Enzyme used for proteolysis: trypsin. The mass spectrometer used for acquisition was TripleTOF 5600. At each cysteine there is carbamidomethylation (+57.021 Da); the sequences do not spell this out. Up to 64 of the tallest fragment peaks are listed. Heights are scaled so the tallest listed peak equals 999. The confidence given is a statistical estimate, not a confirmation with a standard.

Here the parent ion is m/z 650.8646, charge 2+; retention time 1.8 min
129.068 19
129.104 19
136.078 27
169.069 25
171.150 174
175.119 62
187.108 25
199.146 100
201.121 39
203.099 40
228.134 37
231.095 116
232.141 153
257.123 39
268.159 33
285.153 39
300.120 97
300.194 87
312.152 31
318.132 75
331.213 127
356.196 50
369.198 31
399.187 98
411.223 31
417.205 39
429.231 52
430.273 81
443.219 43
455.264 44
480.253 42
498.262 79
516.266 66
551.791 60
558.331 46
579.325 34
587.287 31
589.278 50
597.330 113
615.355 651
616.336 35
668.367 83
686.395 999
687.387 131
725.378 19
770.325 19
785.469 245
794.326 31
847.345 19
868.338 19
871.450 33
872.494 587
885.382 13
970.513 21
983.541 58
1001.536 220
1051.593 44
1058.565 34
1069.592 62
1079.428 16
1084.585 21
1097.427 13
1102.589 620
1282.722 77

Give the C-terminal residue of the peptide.
Arginine, written R.

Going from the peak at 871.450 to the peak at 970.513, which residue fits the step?
It works out to 99.063, which fits valine (V) (residue mass 99.068).

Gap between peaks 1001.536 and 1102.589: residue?
Measured gap 101.053 versus residue mass 101.048: a match to threonine (T).

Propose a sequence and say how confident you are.
1. VVTESVAGQVVGR, 99%

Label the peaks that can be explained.
| m/z | ion |
|---|---|
| 171.150 | a2 |
| 175.119 | y1 |
| 187.108 | int SV |
| 199.146 | b2 |
| 201.121 | int VT |
| 228.134 | int QV |
| 231.095 | int TE |
| 232.141 | y2 |
| 257.123 | int AGQ |
| 285.153 | int GQV |
| 300.194 | b3 |
| 331.213 | y3 |
| 411.223 | b4-H2O |
| 429.231 | b4 |
| 430.273 | y4 |
| 498.262 | b5-H2O |
| 516.266 | b5 |
| 551.791 | y11++ |
| 558.331 | y5 |
| 597.330 | b6-H2O |
| 615.355 | y6 |
| 668.367 | b7-H2O |
| 686.395 | y7 |
| 725.378 | b8-H2O |
| 785.469 | y8 |
| 871.450 | b9 |
| 872.494 | y9 |
| 970.513 | b10 |
| 983.541 | y10-H2O |
| 1001.536 | y10 |
| 1051.593 | b11-H2O |
| 1069.592 | b11 |
| 1084.585 | y11-H2O |
| 1102.589 | y11 |

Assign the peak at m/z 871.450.
m/z 871.450 is identified as b9, representing the first 9 residues (VVTESVAGQ), charge 1+.